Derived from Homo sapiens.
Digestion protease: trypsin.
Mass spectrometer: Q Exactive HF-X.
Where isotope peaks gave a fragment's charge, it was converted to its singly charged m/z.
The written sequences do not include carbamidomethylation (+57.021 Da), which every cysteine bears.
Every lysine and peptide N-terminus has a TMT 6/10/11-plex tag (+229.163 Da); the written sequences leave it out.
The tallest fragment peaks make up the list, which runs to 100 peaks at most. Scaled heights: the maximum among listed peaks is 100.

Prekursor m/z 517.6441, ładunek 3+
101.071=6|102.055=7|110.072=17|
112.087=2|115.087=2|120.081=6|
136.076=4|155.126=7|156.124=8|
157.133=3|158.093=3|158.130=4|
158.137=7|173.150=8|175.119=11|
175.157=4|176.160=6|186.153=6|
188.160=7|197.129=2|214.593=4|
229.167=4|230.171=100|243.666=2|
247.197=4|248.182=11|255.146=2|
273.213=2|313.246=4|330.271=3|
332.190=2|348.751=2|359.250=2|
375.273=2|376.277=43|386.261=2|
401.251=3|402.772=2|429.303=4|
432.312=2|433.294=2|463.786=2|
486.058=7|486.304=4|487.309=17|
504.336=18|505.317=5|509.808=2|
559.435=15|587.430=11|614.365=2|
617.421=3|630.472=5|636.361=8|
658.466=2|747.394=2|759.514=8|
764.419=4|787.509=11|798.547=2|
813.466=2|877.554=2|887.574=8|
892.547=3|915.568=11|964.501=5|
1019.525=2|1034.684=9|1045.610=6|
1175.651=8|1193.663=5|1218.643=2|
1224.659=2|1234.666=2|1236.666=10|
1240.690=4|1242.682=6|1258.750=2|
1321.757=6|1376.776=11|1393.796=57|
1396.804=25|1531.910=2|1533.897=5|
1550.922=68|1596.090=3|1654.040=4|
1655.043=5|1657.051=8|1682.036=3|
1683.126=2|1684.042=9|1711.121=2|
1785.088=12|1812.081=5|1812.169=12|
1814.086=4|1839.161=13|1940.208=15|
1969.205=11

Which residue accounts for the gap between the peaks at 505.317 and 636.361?
The gap equals 131.044 and corresponds to methionine (M), which has a residue mass of 131.040.

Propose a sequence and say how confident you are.
KAEQMEK - confident

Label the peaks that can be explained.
{"immonium Q": 101.07, "immonium E": 102.06, "whole tag": 230.17, "y_1-NH3": 359.25, "y_1": 376.28, "y_2-H2O": 487.31, "y_2": 505.32, "a_1": 559.44, "b_1": 587.43, "a_2": 630.47, "y_3": 636.36, "b_2": 658.47, "y_4-NH3": 747.39, "a_3": 759.51, "y_4": 764.42, "b_3": 787.51, "a_4": 887.57, "b_4": 915.57, "y_6": 964.50, "b_6": 1175.65, "precursor": 1550.92}

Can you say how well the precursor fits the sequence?
The computed m/z is 517.6442; the error is therefore -0.1 ppm.

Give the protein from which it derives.
Telomerase-binding protein EST1A (SMG6, Q86US8), residues 816 to 822.